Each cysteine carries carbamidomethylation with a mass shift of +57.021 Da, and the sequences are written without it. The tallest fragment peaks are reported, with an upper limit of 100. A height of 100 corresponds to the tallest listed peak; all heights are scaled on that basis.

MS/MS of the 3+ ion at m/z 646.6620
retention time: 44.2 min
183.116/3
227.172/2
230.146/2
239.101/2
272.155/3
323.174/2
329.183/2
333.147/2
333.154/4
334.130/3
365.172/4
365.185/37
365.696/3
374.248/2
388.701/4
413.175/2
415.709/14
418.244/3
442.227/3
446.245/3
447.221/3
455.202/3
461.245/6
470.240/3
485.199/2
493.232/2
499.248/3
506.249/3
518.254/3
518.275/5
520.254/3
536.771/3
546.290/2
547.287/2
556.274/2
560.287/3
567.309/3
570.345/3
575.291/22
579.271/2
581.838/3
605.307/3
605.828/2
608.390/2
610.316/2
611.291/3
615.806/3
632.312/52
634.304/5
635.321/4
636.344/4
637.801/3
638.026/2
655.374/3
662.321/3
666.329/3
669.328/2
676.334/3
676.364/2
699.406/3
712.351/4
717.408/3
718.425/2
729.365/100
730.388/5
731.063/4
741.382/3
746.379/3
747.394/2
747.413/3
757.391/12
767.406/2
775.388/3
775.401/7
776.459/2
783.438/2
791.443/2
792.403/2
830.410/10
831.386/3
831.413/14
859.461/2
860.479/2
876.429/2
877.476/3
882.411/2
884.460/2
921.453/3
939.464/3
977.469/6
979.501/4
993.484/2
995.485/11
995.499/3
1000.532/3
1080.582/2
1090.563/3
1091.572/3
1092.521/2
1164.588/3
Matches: {"FGQIETVYGITPGGGGTQR": "99%"}
Mods: none
Formula: C85H132N24O28
Monoisotopic mass: 1936.9643 Da
Cleavages seen: 12 of 18
Source protein: 3-hydroxypropionyl-coenzyme A dehydratase (NEF87_002373, A0ABY6HRF2)
Position in protein: 131-149
Taxon: Candidatus Lokiarchaeum
Fragment matches:
| m/z | ion |
|---|---|
| 333.154 | b3 |
| 365.185 | y8++ |
| 415.709 | y9++ |
| 418.244 | a4 |
| 446.245 | b4 |
| 461.245 | y4 |
| 493.232 | internal ETVY |
| 518.275 | y5 |
| 547.287 | a5 |
| 575.291 | b5 |
| 632.312 | y7 |
| 676.334 | b6 |
| 712.351 | y8-NH3 |
| 729.365 | y8 |
| 757.391 | b7-H2O |
| 775.401 | b7 |
| 830.410 | y9 |
| 921.453 | b8-NH3 |
| 977.469 | b9-H2O |
| 995.485 | b9 |
| 1000.532 | y11 |
| 1090.563 | b10-H2O |
| 1091.572 | b10-H2O 13C |

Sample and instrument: The biological source of the sample is Candidatus Lokiarchaeum ossiferum. Conditions of this sample: material: formaldehyde-crosslinked cell lysate; treatment: IgG beads (control); extract: immunoprecipitation, on-bead digest. The enzyme used for digestion was trypsin. MS used: timsTOF HT.